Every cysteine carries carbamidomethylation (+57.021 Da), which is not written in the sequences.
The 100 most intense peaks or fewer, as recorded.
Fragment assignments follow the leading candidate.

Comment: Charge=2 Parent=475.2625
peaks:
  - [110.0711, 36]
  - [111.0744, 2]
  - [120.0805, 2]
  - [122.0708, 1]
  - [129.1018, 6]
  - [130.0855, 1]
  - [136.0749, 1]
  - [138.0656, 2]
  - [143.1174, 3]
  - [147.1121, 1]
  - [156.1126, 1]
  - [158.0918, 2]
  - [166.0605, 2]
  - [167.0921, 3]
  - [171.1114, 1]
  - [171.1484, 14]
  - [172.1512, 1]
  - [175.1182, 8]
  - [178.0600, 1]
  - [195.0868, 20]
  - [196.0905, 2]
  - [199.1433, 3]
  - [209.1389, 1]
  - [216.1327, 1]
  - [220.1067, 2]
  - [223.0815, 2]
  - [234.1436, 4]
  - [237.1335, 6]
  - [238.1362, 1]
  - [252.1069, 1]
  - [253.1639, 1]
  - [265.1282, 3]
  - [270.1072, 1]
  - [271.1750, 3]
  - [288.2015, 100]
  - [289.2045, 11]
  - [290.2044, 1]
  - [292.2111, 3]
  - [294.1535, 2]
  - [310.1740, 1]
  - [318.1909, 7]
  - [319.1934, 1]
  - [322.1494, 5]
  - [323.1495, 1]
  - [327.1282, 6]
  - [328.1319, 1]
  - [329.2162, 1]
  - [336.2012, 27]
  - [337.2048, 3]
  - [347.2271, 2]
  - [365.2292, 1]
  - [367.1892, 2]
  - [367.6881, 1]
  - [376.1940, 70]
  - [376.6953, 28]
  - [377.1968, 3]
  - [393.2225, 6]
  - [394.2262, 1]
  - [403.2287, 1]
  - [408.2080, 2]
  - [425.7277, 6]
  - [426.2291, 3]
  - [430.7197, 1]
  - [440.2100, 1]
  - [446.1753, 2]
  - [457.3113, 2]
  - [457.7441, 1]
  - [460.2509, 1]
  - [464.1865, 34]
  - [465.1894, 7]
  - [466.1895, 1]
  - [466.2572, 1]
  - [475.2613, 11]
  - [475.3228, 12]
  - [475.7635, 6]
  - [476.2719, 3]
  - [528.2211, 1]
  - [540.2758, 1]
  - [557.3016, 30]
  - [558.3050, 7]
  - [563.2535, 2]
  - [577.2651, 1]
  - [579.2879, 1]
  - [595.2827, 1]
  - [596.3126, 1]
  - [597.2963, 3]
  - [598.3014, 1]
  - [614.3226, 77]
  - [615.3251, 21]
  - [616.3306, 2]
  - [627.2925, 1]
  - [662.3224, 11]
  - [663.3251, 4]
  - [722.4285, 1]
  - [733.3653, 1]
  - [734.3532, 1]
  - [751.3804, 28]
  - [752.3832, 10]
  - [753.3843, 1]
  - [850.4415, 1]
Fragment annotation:
  110.07 imm. H
  111.07 imm. H iso1
  158.09 y(1)-NH3
  167.09 HG-CO internal
  171.15 a(2)
  172.15 a(2) iso1
  175.12 y(1)
  195.09 HG internal
  196.09 HG internal iso1
  199.14 b(2)
  209.14 VH-CO internal
  237.13 VH internal
  238.14 VH internal iso1
  270.11 PGD internal
  271.18 y(2)-NH3
  288.20 y(2)
  289.20 y(2) iso1
  294.15 VHG internal
  318.19 b(3)-H2O
  319.19 b(3)-H2O iso1
  327.13 GPGD internal
  328.13 GPGD internal iso1
  336.20 b(3)
  337.20 b(3) iso1
  365.23 a(4)
  367.19 y(7)-H2O++
  367.69 y(7)-H2O++ iso1
  376.19 y(7)++
  376.70 y(7)++ iso1
  377.20 y(7)++ iso2
  393.22 b(4)
  394.23 b(4) iso1
  403.23 y(3)
  425.73 y(8)++
  426.23 y(8)++ iso1
  460.25 y(4)
  466.26 p-H2O++
  475.26 p++
  475.76 p++ iso1
  540.28 y(5)-NH3
  557.30 y(5)
  558.31 y(5) iso1
  596.31 y(6)-H2O
  597.30 y(6)-NH3
  598.30 y(6)-NH3 iso1
  614.32 y(6)
  615.33 y(6) iso1
  616.33 y(6) iso2
  662.32 b(7)
  663.33 b(7) iso1
  733.37 y(7)-H2O
  734.35 y(7)-NH3
  751.38 y(7)
  752.38 y(7) iso1
  753.38 y(7) iso2
  850.44 y(8)
Match: VVHGPGDLR (firm)
PTMs: none
Mass error: -3.9 ppm
Species: Homo sapiens
Neutral mass: 948.510 Da

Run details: In terms of species, the sample is from Homo sapiens. Fragmentation technique: HCD.